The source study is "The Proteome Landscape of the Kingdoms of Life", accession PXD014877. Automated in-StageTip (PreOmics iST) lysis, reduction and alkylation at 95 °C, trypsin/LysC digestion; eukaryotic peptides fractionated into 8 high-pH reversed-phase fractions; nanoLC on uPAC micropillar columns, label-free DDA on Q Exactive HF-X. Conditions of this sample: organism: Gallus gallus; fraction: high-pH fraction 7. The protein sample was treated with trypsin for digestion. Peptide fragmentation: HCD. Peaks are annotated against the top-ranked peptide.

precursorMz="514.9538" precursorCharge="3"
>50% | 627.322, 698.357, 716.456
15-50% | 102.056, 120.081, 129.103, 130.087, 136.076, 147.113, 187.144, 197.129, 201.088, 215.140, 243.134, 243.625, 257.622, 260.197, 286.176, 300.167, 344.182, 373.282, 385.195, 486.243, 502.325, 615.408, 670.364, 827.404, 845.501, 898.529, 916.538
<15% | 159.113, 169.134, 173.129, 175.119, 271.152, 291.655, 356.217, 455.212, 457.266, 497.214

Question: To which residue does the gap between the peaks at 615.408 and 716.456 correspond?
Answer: Difference 101.048, in line with threonine (T) (residue mass 101.048).

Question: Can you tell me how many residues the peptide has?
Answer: The peptide is 13 residues long.

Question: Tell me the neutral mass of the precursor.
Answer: Computed: 1541.840 Da. Method: (m/z − 1.00728) × 3.

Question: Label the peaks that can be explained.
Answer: y1 at 147.11, y2 at 260.20, y3 at 373.28, y3++ at 187.14, y4 at 502.33, y5 at 615.41, y6 at 716.46, y7 at 845.50, y8 at 916.54, b2 at 271.15, b3 at 385.20, b4++ at 257.62, b5 at 627.32, b6 at 698.36, b7 at 827.40, y1-H2O at 129.10, y1-NH3 at 130.09, y8-H2O at 898.53, b4-NH3 at 497.21, a6 at 670.36, int. TL-H2O at 197.13, int. AE at 201.09, int. TL at 215.14, int. EL at 243.13, int. ETL at 344.18, int. LEL at 356.22, int. TLEL at 457.27, imm. E at 102.06

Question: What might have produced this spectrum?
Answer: NRNELAETLELLK
Confidence: firm

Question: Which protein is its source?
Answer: Remodeling and spacing factor 1 (RSF1, A0A8V0XDX9, Gallus gallus), residues 197 to 209.

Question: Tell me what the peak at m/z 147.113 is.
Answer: What appears at m/z 147.113 is y1, namely the last residue (K), charge 1+.

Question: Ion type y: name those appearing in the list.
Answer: y1, y2, y3, y4, y5, y6, y7 and y8.

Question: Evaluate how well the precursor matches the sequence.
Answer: The calculated m/z comes out at 514.9544, for an error of -1.1 ppm.